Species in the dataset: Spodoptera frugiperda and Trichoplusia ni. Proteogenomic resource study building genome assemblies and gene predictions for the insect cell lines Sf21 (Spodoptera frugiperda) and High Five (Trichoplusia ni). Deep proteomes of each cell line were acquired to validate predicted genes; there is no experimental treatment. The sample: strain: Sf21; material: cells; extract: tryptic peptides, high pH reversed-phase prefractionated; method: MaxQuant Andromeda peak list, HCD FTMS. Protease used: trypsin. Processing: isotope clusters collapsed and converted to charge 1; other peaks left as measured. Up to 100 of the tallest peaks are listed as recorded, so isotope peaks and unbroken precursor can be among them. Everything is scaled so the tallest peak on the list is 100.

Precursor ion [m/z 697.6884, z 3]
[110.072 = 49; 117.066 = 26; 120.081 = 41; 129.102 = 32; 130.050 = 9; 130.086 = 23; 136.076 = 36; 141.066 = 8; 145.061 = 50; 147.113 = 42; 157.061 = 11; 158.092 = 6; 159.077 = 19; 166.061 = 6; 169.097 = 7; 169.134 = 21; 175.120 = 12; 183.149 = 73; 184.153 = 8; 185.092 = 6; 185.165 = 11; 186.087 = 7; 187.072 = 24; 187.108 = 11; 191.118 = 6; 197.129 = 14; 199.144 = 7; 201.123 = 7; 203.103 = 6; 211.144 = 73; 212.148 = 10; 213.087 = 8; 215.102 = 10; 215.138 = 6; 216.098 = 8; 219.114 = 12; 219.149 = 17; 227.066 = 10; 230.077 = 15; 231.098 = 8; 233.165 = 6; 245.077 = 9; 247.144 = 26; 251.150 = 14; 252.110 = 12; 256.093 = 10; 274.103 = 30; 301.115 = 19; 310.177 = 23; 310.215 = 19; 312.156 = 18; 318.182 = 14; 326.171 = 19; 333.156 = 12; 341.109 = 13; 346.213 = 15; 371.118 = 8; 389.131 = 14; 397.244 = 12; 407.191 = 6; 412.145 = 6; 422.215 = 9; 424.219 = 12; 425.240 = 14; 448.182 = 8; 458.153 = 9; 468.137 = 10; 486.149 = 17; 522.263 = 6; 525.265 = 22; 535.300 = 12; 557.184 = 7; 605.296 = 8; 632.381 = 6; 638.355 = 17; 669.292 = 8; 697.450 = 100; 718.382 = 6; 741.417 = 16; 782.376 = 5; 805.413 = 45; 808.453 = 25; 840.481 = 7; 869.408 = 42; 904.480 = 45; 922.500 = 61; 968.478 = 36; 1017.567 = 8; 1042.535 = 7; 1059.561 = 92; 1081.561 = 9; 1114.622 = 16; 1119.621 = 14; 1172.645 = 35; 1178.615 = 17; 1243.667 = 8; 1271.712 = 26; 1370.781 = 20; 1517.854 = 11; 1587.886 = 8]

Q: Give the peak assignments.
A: imm(H) = 110.072, a2 = 117.066, imm(F) = 120.081, y1-H2O = 129.102, y1-NH3 = 130.086, imm(Y) = 136.076, b2 = 145.061, y1 = 147.113, NA-CO internal = 158.092, GE-CO internal = 159.077, NA internal = 186.087, GE internal = 187.072, AF-CO internal = 191.118, IT-H2O internal = 197.129, VV internal = 199.144, IT internal = 215.138, TN internal = 216.098, AF internal = 219.114, FV-CO internal = 219.149, ED-H2O internal = 227.066, DN internal = 230.077, ED internal = 245.077, FV internal = 247.144, IH internal = 251.150, HN internal = 252.110, b3-H2O = 256.093, b3 = 274.103, DNA internal = 301.115, y2 = 310.177, AFV internal = 318.182, NAF internal = 333.156, FVV internal = 346.213, b4-H2O = 371.118, b4 = 389.131, y3-NH3 = 407.191, IHNG internal = 422.215, y3 = 424.219, DNAF internal = 448.182, b5-NH3 = 486.149, y4 = 525.265, b6-NH3 = 557.184, y5 = 638.355, y7 = 808.453, y8 = 922.500, y9-NH3 = 1042.535, y9 = 1059.561, y10 = 1172.645, y11 = 1271.712, y12 = 1370.781, y13 = 1517.854

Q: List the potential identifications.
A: SGEDNAFVVIHNGIITNYK
How sure: firm, 99%

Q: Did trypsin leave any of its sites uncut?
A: Zero.